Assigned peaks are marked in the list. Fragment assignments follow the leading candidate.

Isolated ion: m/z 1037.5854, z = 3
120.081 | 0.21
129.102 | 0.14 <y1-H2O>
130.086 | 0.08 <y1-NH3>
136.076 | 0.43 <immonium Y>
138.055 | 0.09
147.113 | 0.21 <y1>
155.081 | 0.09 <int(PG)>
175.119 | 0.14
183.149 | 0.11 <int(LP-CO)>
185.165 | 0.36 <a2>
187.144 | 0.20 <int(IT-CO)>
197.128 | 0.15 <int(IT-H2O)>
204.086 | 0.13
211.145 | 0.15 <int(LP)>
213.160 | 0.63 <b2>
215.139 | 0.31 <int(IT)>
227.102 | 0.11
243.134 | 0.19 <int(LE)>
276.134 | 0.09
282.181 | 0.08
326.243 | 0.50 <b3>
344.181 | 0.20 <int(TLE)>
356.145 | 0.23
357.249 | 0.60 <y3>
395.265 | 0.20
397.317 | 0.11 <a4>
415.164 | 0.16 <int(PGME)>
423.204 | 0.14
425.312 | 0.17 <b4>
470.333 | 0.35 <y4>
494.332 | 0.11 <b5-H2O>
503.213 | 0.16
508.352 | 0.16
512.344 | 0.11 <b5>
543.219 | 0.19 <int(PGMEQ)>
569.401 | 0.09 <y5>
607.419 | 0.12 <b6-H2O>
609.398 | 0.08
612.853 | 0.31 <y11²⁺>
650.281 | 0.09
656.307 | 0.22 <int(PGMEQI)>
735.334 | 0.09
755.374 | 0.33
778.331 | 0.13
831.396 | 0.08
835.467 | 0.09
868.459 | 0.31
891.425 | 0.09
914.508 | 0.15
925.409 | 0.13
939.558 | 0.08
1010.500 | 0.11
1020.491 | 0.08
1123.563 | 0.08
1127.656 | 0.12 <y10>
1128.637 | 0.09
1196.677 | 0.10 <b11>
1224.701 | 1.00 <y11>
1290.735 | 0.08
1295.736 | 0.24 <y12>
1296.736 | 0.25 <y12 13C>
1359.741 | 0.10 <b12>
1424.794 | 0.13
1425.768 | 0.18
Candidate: LVLVSITLENNYLTLEAPGMEQIVLPIK 0.99
Calculated monoisotopic mass: 3109.7349 Da
Mass error: -0.2 ppm
Share of listed intensity explained: 66%
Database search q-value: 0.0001
From protein: Mitochondrial amidoxime reducing component 2 (Mtarc2, Q922Q1)
Organism: Mus musculus
Neutral mass: 3109.734 Da
Order not shown by the fragments: L1-V2, I6-N11, L13-E16, G19-I23, P26-I27

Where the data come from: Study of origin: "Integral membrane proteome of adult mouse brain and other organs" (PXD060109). Source organism: Mus musculus. Sample conditions: genotype: wild type; material: intestine; extract: integral membrane fraction (carbonate-extracted); time: adult. Peptides were generated by digestion with trypsin.